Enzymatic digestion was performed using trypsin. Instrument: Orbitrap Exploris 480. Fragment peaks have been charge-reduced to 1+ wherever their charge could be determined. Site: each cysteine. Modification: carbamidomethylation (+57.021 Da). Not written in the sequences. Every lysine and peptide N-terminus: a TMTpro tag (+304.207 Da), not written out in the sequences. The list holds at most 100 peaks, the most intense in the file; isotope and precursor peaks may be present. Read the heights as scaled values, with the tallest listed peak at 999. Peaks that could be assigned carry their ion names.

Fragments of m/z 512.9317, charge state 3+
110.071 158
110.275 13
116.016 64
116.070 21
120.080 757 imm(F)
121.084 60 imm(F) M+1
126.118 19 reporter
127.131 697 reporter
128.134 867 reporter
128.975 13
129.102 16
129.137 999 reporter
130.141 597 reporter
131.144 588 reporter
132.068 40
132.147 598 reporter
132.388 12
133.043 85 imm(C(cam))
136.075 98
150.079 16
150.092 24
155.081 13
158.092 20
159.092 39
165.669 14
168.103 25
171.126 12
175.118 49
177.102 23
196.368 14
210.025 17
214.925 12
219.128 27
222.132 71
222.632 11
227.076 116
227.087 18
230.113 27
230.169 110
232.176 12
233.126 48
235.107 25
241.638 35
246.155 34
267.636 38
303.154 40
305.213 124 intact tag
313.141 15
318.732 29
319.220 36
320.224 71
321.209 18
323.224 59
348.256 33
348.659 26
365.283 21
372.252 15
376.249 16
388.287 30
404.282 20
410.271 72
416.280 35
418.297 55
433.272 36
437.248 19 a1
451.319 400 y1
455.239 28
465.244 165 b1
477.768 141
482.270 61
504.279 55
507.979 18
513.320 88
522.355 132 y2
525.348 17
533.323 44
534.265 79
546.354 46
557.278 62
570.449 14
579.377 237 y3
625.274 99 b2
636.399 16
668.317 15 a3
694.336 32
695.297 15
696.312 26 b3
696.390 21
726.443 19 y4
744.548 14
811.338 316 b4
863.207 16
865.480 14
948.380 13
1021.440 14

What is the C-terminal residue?
That is lysine (K).

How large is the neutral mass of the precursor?
1535.773 Da, the result of (m/z minus 1.00728) times 3.

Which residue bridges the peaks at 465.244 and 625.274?
Observed difference: 160.030. Matching residue: cysteine (C) with carbamidomethylation. Residue mass: 160.031.

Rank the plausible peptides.
CCADFGAK
Match confidence: firm, 99%
Other possibilities: none close

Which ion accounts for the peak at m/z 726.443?
The peak at m/z 726.443 belongs to y4, i.e. the last 4 residues (FGAK), charge 1+.

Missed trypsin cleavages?
No missed cleavages.

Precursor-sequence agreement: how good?
A theoretical m/z of 512.9313 puts the error at +0.7 ppm.